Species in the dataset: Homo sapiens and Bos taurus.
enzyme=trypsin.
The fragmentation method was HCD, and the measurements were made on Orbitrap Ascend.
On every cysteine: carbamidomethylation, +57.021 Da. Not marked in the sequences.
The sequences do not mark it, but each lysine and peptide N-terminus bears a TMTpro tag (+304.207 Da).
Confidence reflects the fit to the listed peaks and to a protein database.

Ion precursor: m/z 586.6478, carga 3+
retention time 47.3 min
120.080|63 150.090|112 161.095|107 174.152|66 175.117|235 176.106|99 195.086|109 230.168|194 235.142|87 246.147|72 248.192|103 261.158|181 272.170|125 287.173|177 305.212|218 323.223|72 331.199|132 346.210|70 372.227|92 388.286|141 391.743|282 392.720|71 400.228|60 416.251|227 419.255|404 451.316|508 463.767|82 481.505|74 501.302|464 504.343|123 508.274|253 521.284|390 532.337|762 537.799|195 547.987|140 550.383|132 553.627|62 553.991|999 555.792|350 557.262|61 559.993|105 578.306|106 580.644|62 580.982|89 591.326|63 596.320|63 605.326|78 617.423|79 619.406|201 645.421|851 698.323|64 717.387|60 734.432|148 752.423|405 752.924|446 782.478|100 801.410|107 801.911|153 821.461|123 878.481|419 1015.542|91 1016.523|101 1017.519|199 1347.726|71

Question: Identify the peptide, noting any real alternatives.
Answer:
1. NIIHGSDS(+79.97)VK (0.99)

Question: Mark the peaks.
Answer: 553.991 = prec-98(3+) | 645.421 = b3 | 532.337 = b2 | 451.316 = y1 | 878.481 = y6-98 | 419.255 = b1 | 521.284 = b7(2+) | 555.792 = b8-98(2+) | 391.743 = b4(2+) | 508.274 = y7-98(2+) | 305.212 = whole tag | 619.406 = y3-98 | 734.432 = y4-98 | 550.383 = y2 | 821.461 = y5-98 | 504.343 = a2 | 195.086 = int(HG) | 782.478 = b4 | 1015.542 = y7-98 | 580.982 = prec-18(3+) 13C | 463.767 = b6(2+) | 617.423 = a3 | 605.326 = b9-98(2+) | 580.644 = prec-18(3+) | 557.262 = y7(2+) | 717.387 = y3

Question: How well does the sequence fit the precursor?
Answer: Compared with the calculated m/z (586.6529), the error amounts to -8.8 ppm.

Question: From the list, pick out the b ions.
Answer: b1, b2, b3, b4, b6 and b7.

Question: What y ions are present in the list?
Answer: y1, y2, y3 and y7.